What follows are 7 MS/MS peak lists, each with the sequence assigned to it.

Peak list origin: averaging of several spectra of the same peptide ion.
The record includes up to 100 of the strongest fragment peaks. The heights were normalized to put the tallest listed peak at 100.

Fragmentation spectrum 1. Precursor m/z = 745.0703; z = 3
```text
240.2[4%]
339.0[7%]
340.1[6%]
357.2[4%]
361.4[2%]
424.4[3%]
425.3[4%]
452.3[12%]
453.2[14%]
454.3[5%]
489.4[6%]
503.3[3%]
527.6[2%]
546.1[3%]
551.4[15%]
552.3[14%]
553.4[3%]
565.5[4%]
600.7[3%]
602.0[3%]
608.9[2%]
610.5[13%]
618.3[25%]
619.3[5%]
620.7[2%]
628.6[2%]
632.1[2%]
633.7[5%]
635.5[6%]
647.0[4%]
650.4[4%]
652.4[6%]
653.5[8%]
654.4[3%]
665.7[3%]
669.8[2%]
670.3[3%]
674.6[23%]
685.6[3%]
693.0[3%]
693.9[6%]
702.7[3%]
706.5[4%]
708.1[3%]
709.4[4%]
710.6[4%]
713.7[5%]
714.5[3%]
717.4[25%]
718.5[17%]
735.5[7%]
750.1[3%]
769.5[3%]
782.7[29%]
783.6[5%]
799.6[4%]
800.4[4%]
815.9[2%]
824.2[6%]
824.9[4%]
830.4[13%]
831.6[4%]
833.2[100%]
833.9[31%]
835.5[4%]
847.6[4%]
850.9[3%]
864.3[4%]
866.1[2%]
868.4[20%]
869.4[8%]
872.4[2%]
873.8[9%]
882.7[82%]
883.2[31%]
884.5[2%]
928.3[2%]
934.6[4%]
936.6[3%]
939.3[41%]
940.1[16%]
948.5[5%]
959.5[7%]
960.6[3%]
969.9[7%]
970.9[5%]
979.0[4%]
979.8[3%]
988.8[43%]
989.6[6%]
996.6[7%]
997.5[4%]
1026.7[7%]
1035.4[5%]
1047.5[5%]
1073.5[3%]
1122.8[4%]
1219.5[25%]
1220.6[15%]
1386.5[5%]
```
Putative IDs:
- QEVIVTTDKPYELVEQTIK (prob. 99%)
Calculated mass: 2232.1889 Da
Explained peaks: 489.4 (y4) | 618.3 (y5) | 717.4 (y6) | 830.4 (y7) | 959.5 (y8) | 1219.5 (y10) | 610.5 (y10^2+) | 674.6 (y11^2+) | 782.7 (y13^2+) | 833.2 (y14^2+) | 882.7 (y15^2+) | 939.3 (y16^2+) | 988.8 (y17^2+) | 357.2 (b3) | 670.3 (b6) | 452.3 (b4-H2O) | 453.2 (b4-NH3) | 868.4 (b8-H2O) | 454.3 (b4-NH3 M+1) | 619.3 (y5 M+1) | 831.6 (y7 M+1) | 960.6 (y8 M+1) | 1220.6 (y10 M+1)

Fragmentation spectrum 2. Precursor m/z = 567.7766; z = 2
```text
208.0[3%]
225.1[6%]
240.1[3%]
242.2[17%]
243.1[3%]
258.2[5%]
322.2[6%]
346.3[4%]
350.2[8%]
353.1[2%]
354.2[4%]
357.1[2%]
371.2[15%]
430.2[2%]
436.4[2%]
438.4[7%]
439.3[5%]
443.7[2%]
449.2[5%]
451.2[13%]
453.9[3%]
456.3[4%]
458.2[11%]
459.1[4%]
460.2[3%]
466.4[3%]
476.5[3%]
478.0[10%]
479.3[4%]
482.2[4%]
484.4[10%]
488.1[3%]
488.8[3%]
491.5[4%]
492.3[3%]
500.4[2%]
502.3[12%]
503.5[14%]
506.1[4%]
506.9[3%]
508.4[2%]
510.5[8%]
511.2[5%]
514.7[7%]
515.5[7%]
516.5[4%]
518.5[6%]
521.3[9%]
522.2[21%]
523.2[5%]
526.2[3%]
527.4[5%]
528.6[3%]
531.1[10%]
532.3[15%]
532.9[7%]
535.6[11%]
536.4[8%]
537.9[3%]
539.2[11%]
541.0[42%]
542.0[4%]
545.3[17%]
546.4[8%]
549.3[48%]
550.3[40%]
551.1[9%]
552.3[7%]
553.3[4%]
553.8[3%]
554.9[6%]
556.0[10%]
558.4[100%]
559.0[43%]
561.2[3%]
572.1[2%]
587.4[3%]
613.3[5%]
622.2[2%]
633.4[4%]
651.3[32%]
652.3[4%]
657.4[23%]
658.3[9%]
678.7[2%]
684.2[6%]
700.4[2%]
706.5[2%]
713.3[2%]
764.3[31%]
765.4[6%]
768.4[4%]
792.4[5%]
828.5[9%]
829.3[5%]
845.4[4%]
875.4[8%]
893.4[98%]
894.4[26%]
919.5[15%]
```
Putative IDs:
- IQEIEAEM(+15.99)R (prob. 99%)
Calculated mass: 1133.5387 Da
Explained peaks: 322.2 (y2) | 451.2 (y3) | 522.2 (y4) | 651.3 (y5) | 764.3 (y6) | 893.4 (y7) | 242.2 (b2) | 371.2 (b3) | 484.4 (b4) | 613.3 (b5) | 875.4 (y7-H2O) | 225.1 (b2-NH3) | 353.1 (b3-H2O) | 354.2 (b3-NH3) | 558.4 (prec-H2O^2+) | 523.2 (y4 M+1) | 652.3 (y5 M+1) | 765.4 (y6 M+1) | 894.4 (y7 M+1)

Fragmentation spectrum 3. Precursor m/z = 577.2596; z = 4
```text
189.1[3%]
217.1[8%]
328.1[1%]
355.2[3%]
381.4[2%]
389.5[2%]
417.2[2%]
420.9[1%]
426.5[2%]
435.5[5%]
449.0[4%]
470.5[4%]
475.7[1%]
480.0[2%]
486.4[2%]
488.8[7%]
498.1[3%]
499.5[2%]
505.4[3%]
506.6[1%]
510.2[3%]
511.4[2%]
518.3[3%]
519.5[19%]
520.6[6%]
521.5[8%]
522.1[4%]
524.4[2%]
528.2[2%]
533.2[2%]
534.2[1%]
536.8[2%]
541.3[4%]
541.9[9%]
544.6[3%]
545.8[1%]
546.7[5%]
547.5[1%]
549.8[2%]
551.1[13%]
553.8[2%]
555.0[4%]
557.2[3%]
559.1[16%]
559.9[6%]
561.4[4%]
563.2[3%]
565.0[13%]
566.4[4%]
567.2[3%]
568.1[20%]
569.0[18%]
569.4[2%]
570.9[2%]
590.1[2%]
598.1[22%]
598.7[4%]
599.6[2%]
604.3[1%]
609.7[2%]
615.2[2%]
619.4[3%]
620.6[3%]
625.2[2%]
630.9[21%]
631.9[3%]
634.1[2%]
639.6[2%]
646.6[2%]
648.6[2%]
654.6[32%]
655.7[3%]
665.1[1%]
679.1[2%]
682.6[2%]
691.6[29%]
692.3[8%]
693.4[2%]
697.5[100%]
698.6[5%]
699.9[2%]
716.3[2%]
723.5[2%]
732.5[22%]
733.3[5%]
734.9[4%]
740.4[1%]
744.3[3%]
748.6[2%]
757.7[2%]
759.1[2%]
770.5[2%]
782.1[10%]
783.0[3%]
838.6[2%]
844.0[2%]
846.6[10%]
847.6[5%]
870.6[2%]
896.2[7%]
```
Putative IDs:
- SEEAVVEVADEDHPHASEAER (prob. 98%)
Calculated mass: 2305.0095 Da
Explained peaks: 732.5 (y13^2+) | 782.1 (y14^2+) | 846.6 (y15^2+) | 565.0 (y15^3+) | 654.6 (y18^3+) | 217.1 (b2) | 744.3 (b7) | 189.1 (a2)

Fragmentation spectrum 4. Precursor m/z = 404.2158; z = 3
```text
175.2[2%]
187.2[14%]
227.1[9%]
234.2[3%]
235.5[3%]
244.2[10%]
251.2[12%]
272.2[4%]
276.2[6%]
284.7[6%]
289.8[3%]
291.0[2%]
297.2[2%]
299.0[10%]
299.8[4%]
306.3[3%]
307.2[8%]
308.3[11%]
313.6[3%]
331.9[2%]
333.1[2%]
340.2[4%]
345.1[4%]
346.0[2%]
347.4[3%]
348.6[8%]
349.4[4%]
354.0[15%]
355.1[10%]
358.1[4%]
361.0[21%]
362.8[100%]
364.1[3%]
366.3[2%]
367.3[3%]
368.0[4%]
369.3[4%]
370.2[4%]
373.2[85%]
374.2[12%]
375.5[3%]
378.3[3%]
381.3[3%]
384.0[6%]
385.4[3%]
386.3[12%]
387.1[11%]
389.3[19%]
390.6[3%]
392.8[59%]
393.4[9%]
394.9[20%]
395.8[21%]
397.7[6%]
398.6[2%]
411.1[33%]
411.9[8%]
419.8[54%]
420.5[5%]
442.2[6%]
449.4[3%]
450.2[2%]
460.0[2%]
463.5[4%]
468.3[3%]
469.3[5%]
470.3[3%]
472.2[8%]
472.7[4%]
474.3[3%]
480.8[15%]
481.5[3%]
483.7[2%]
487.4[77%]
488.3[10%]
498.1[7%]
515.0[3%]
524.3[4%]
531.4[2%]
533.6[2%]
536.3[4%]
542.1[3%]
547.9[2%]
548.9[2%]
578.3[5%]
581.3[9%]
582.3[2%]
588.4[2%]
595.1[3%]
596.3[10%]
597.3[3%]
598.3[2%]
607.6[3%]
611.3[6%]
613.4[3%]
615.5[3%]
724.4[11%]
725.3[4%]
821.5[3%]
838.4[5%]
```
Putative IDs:
- LHPTFQNPTR (prob. 99%)
Calculated mass: 1209.6255 Da
Explained peaks: 175.2 (y1) | 276.2 (y2) | 373.2 (y3) | 187.2 (y3^2+) | 487.4 (y4) | 244.2 (y4^2+) | 308.3 (y5^2+) | 480.8 (y8^2+) | 251.2 (b2) | 596.3 (b5) | 724.4 (b6) | 362.8 (b6^2+) | 838.4 (b7) | 419.8 (b7^2+) | 469.3 (y4-H2O) | 374.2 (y3 M+1) | 488.3 (y4 M+1) | 725.3 (b6 M+1)

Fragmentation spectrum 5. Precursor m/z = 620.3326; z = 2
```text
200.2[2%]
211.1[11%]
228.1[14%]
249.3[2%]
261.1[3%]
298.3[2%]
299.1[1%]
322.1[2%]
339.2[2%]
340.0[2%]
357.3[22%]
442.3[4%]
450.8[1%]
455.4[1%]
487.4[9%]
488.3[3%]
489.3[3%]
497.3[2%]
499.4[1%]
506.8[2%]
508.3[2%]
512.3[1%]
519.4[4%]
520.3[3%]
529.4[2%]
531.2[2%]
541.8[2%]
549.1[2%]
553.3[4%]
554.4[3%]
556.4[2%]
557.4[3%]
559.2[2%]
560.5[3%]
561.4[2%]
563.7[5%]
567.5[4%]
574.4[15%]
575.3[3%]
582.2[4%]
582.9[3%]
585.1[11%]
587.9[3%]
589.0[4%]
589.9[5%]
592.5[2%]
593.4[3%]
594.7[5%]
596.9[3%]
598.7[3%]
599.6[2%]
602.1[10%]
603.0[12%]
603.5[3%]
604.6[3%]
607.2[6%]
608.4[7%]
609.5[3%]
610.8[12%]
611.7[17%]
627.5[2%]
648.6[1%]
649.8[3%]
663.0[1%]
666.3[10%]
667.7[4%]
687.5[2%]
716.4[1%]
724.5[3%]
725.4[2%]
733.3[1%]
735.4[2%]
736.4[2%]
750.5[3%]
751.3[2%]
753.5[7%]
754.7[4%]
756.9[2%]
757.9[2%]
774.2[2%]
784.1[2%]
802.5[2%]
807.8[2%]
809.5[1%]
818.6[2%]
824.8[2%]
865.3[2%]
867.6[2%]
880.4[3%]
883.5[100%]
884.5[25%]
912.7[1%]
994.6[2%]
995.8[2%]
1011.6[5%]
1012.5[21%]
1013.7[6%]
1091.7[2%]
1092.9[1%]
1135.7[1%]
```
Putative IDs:
- NLEPVLSPENK (prob. 99%)
Calculated mass: 1238.6507 Da
Explained peaks: 261.1 (y2) | 487.4 (y4) | 574.4 (y5) | 687.5 (y6) | 883.5 (y8) | 1012.5 (y9) | 228.1 (b2) | 357.3 (b3) | 553.3 (b5) | 666.3 (b6) | 753.5 (b7) | 556.4 (y5-H2O) | 211.1 (b2-NH3) | 339.2 (b3-H2O) | 735.4 (b7-H2O) | 736.4 (b7-NH3) | 488.3 (y4 M+1) | 575.3 (y5 M+1) | 884.5 (y8 M+1)

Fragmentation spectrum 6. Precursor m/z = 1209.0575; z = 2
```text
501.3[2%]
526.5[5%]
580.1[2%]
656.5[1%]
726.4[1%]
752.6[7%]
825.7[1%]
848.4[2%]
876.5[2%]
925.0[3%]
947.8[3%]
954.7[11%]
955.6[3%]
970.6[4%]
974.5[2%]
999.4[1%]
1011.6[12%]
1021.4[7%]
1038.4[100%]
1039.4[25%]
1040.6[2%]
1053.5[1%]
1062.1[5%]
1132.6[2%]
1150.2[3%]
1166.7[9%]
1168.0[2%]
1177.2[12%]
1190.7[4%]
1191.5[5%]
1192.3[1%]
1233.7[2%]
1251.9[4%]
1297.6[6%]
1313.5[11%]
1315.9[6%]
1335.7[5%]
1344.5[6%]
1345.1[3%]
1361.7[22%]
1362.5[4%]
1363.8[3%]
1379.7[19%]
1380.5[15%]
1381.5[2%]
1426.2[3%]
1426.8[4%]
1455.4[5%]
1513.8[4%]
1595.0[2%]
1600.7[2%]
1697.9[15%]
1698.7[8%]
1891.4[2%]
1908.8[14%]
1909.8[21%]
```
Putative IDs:
- M(+15.99)FTLPNPSSLFQPGNEDYTSR (prob. 99%)
Calculated mass: 2416.1005 Da
Explained peaks: 526.5 (y4) | 1038.4 (y9) | 1166.7 (y10) | 1313.5 (y11) | 1426.8 (y12) | 1513.8 (y13) | 1697.9 (y15) | 1908.8 (y17) | 1011.6 (y18^2+) | 1062.1 (y19^2+) | 1251.9 (b11) | 1379.7 (b12) | 1021.4 (y9-NH3) | 974.5 (b9-NH3) | 1233.7 (b11-H2O) | 1361.7 (b12-H2O) | 1039.4 (y9 M+1) | 1362.5 (b12-H2O M+1) | 1380.5 (b12 M+1)

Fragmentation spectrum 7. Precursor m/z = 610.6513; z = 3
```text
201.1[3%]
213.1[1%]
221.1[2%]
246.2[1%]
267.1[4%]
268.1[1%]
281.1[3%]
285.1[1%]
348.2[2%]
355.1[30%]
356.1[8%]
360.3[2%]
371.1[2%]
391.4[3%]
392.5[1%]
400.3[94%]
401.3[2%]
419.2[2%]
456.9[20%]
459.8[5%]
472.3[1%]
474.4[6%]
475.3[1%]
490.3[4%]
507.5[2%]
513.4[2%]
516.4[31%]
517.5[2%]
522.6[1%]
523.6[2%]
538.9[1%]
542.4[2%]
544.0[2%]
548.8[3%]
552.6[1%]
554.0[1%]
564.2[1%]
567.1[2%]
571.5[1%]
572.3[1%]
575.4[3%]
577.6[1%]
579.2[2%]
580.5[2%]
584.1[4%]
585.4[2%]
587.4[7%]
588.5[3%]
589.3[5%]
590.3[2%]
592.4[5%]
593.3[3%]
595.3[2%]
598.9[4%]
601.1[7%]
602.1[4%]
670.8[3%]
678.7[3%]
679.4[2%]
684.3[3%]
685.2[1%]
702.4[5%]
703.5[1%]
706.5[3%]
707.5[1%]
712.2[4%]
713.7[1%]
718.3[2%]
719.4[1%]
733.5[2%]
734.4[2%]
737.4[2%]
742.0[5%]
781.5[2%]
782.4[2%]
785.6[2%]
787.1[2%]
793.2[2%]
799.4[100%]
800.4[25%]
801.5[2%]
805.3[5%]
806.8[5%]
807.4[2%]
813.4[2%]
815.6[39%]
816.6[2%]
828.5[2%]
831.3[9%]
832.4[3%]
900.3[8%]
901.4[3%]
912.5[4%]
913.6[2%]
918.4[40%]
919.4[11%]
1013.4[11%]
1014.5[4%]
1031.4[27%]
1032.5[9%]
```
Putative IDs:
- SLFAADEALLPDLNNAR (prob. 99%)
Calculated mass: 1828.9319 Da
Explained peaks: 702.4 (y6) | 799.4 (y7) | 400.3 (y7^2+) | 912.5 (y8) | 456.9 (y8^2+) | 548.8 (y10^2+) | 670.8 (y12^2+) | 742.0 (y14^2+) | 815.6 (y15^2+) | 201.1 (b2) | 490.3 (b5) | 805.3 (b8) | 918.4 (b9) | 459.8 (b9^2+) | 1031.4 (b10) | 516.4 (b10^2+) | 684.3 (y6-H2O) | 782.4 (y7-NH3) | 1013.4 (b10-H2O) | 685.2 (y6-H2O M+1) | 703.5 (y6 M+1) | 800.4 (y7 M+1) | 913.6 (y8 M+1) | 919.4 (b9 M+1) | 1014.5 (b10-H2O M+1) | 1032.5 (b10 M+1)

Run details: This one is from Schizosaccharomyces pombe. Fragmentation = CID. Fragment m/z values are accurate only to about 0.5.